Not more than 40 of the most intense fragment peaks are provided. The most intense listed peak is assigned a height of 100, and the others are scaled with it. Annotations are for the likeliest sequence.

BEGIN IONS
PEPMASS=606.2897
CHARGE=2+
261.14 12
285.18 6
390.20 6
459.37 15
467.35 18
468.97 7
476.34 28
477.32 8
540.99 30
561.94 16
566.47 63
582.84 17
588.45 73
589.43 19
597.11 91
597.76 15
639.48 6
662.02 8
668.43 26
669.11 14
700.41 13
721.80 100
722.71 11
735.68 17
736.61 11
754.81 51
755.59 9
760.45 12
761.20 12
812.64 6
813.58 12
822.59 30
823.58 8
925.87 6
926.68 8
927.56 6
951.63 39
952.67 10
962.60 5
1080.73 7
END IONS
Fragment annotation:
y4: 459.37
y5: 588.45
y6: 735.68
y7: 822.59
y8: 951.63
y8++: 476.34
y9: 1080.73
y9++: 540.99
b2: 261.14
b3: 390.20
b4: 477.32
y8-H2O++: 467.35
p-H2O++: 597.11
y5 iso1: 589.43
y7 iso1: 823.58
y8 iso1: 952.67
Peptide candidates: {"MEESFEGVKR": "99%"}
PTMs: none; Calculated monoisotopic mass: 1210.5652 Da; Error: -0.3 ppm; Intensity explained: 48%; Bond coverage: 6 of 9; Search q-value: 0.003; Protein: Type II NADH:quinone oxidoreductase (SAV0941, Q99VE0); Residues: 271-280; Neutral mass: 1210.565 Da

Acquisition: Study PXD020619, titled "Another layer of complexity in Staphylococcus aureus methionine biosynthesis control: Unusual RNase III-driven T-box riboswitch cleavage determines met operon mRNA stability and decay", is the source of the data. Source organism: Staphylococcus aureus subsp. aureus str. Newman. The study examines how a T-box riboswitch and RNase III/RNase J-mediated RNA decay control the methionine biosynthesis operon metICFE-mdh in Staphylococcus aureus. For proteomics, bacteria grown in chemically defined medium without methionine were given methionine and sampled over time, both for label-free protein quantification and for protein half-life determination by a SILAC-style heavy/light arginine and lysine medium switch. The sample: strain: Newman; material: cells; medium: chemically defined medium without methionine; treatment: methionine addition after methionine deprivation; dose: 10 mM methionine. Protease for the digest: trypsin. The fragment scans are low resolution (about ±0.5 m/z).